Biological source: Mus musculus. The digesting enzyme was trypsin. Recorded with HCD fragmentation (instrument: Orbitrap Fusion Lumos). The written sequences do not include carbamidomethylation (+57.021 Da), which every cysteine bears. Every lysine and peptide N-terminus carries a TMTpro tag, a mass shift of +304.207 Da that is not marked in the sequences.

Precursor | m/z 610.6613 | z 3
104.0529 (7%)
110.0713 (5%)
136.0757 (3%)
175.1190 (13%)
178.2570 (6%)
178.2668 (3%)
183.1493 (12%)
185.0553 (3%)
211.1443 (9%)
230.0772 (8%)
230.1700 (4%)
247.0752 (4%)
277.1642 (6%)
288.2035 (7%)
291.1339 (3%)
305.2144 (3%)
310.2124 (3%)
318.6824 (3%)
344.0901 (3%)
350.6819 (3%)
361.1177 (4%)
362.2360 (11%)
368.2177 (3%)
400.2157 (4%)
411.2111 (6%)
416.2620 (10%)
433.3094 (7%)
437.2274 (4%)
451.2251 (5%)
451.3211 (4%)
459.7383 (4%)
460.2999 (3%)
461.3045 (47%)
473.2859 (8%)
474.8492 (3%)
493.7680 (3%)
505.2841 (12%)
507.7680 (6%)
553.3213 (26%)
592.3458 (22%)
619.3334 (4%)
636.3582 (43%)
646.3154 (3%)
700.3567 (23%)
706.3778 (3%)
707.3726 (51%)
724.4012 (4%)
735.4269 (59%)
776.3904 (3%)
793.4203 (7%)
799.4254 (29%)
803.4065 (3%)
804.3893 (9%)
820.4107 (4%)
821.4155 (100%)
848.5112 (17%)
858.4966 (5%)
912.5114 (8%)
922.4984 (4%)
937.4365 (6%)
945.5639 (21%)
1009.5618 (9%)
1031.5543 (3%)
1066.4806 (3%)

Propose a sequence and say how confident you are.
GVMDNPLVM(+15.99)HQLR, 0.99

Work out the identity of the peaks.
b5 (821.4155), y6-CH4SO (735.4269), b4 (707.3726), b2 (461.3045), y5-CH4SO (636.3582), y6 (799.4254), y4 (553.3213), y5 (700.3567), b3 (592.3458), y8-CH4SO (945.5639), y7-CH4SO (848.5112), y1 (175.1190), int. PL-CO (183.1493), y8^2 (505.2841), b1 (362.2360), y3 (416.2620), int. PL (211.1443), y8 (1009.5618), b5-NH3 (804.3893), int. DN (230.0772), y8-CH4SO^2 (473.2859), y7 (912.5114), immonium M (104.0529), a2 (433.3094), a5 (793.4203), y2 (288.2035), y4^2 (277.1642), immonium H (110.0713), int. MD (247.0752), y6^2 (400.2157), int. MDN (361.1177), tag ion (305.2144), b7 (1031.5543), y5^2 (350.6819), y5-CH4SO^2 (318.6824), b5-H2O (803.4065), int. PLV (310.2124), y6-CH4SO^2 (368.2177)

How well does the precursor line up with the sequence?
The computed m/z is 610.6610; the error is therefore +0.4 ppm.

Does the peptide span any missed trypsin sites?
None.

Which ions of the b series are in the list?
b1, b2, b3, b4, b5 and b7.

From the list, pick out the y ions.
y1, y2, y3, y4, y5, y6, y7 and y8.